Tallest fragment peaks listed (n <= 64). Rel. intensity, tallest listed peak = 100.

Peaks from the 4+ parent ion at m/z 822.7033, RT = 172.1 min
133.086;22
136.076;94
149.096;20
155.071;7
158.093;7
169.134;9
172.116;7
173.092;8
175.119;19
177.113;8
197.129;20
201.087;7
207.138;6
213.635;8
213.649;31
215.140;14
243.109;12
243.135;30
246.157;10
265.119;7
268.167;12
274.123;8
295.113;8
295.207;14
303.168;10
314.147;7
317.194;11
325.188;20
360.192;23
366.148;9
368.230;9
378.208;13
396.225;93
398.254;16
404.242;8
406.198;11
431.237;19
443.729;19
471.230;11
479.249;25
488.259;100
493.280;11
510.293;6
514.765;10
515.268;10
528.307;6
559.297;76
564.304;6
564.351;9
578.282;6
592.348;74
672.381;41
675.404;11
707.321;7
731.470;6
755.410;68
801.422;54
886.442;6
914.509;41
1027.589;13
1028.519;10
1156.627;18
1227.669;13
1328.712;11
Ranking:
1) SERVGAGAPVYLAAVLEYLTAEILELAGNAAR: 90%
Modifications: none | Chemical formula: C147H239N39O46 | Precursor mass error: +8.5 ppm | Explained intensity: 54% | Cleavages seen: 13 of 31 | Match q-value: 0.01 | Neutral mass: 3286.784 Da | Cleavage: one end was not made by the enzyme
Ions assigned: 136.076 is immonium Y, 158.093 is y_1-17, 169.134 is internal PV-28, 173.092 is internal TA, 175.119 is y_1, 197.129 is internal PV, 201.087 is internal AE, 215.140 is internal LT, 243.109 is internal AGN, 243.135 is internal LE, 246.157 is y_2, 268.167 is internal APV, 314.147 is internal AGNA, 317.194 is y_3, 325.188 is internal GAPV, 360.192 is internal PVY, 406.198 is internal LEY, 431.237 is y_4, 471.230 is y_5-17, 488.259 is y_5, 559.297 is y_6, 672.381 is y_7, 801.422 is y_8, 914.509 is y_9, 1027.589 is y_10, 1156.627 is y_11, 1227.669 is y_12, 1328.712 is y_13

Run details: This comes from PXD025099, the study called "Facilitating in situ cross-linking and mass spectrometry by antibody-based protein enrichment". Derived from Homo sapiens. Sample details: material: cells; treatment: in situ cross-linking with DSS; extract: anti-CCT antibody immunoprecipitation. The sample was digested using trypsin. Tandem mass spectra were obtained on Q Exactive HF by means of HCD fragmentation.